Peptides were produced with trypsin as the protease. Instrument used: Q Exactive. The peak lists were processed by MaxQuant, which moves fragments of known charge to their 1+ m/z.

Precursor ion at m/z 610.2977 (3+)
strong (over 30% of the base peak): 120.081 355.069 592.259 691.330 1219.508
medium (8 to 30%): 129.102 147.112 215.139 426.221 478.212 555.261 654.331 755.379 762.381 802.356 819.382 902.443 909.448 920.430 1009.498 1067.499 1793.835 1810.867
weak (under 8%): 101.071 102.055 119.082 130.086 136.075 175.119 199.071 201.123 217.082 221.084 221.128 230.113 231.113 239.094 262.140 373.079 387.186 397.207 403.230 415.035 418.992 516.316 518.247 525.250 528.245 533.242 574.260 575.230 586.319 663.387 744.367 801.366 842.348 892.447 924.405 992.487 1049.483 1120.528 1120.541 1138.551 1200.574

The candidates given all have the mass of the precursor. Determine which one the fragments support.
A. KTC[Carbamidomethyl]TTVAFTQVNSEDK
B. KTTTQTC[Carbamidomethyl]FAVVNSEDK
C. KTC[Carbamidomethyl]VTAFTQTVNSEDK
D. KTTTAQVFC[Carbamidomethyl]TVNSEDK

Option A.

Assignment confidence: 0.99
Fragment assignments: 101.071 (imm Q) | 102.055 (imm E) | 120.081 (imm F) | 129.102 (y1-18) | 130.086 (y1-17) | 147.112 (y1) | 199.071 (internal SE-18) | 201.123 (internal TV) | 217.082 (internal SE) | 230.113 (internal TQ) | 262.140 (y2) | 478.212 (y4) | 525.250 (y9-18^2) | 574.260 (b5-18) | 575.230 (y5-17) | 592.259 (y5) | 691.330 (y6) | 744.367 (b7-18) | 762.381 (b7) | 801.366 (y7-18) | 802.356 (y7-17) | 819.382 (y7) | 909.448 (b8) | 920.430 (y8) | 992.487 (b9-18) | 1049.483 (y9-18) | 1067.499 (y9) | 1120.528 (y10-18) | 1120.541 (b10-18) | 1138.551 (b10)